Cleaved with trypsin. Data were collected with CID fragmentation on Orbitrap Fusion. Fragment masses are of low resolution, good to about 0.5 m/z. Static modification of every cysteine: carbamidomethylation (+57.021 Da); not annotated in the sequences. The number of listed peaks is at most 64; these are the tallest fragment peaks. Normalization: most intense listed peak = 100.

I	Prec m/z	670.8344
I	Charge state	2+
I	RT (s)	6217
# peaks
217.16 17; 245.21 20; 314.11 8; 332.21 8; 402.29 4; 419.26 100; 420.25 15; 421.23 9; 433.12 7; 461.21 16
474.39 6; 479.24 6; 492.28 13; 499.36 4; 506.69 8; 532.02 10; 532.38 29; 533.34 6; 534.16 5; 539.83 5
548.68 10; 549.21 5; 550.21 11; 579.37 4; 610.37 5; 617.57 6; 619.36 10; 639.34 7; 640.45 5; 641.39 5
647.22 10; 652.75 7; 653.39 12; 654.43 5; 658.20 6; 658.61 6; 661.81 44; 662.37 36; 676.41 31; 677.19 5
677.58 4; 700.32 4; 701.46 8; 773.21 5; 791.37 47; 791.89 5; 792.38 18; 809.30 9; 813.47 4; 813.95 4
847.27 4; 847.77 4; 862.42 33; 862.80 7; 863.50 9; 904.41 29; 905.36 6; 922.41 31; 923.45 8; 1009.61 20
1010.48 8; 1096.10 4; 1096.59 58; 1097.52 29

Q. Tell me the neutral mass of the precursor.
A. (m/z − 1.00728) × 2 = 1339.654 Da.

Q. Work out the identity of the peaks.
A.
419.26	y3 +PFR
532.38	y4 +L
619.36	y5 +S
676.41	y6 +G
791.37	y7 +D
862.42	y8 +A
1009.61	y9 +F
1096.59	y10 +S
548.68	y10++
245.21	b2 +ML
332.21	b3 +S
479.24	b4 +F
550.21	b5 +A
809.30	b8 +DGS
922.41	b9 +L
402.29	y3-NH3
314.11	b3-H2O
461.21	b4-H2O
647.22	b6-H2O
904.41	b9-H2O
217.16	a2
661.81	precursor-H2O++
420.25	y3 13C
533.34	y4 13C
905.36	b9-H2O 13C
923.45	b9 13C
1010.48	y9 13C
1097.52	y10 13C

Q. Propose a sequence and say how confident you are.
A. {"MLSFADGSLPFR": "99%"}